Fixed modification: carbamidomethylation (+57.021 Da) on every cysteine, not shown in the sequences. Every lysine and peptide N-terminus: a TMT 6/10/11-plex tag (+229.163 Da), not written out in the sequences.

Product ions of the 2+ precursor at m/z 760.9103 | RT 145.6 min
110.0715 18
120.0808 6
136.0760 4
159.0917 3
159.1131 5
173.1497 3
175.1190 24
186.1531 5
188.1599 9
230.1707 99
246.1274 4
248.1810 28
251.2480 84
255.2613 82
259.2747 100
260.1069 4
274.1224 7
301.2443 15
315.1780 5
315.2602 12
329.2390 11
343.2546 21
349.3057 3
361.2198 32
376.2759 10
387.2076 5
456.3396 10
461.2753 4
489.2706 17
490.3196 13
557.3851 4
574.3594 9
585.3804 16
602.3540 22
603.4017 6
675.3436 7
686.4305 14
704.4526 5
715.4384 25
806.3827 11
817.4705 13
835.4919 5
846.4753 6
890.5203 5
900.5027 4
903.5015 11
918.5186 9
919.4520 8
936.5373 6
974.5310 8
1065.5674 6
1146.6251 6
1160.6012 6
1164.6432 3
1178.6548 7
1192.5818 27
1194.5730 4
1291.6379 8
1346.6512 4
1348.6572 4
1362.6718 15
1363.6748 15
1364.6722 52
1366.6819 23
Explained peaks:
175.12 y1 +R
361.22 y3 +SV
675.34 y7
806.38 y8 +M
1192.58 y11 +CLI
329.24 b1 +V
489.27 b2 +C
602.35 b3 +L
715.44 b4 +I
846.48 b5 +M
903.50 b6 +G
974.53 b7 +A
1160.60 b9 +AD
301.24 a1
461.28 a2
574.36 a3
260.11 internal MGA
387.21 internal CLI
230.17 whole tag
Assignment: VCLIMGAADSVR 0.99
Formula: C61[13C]4H114N17[15N]O19S2; Theoretical neutral mass: 1519.8054 Da; Bond coverage: 9 of 11; Precursor neutral mass: 1519.806 Da; Residues the ladder does not order: A8-D9, S10-V11
Probable co-eluting peptide: LLETMTINK [z=2] - y1 376.28, b2 456.34, y2 490.32, b3 585.38, y3 603.40, b4 686.43, y4 704.45, b5 817.47, y5 835.49, b6 918.52, y6 936.54

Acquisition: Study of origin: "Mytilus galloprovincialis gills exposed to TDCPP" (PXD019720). Origin (species): Mytilus galloprovincialis. The sample: run type: fraction series; material: gills; mixed conditions: control, solvent control (acetone) and TDCPP 10 µg/L at 7 and 28 days; extract: high pH reversed-phase peptide fraction; fraction: fraction 7. The digestion used trypsin. Mass spectrometer used: LTQ Orbitrap Elite.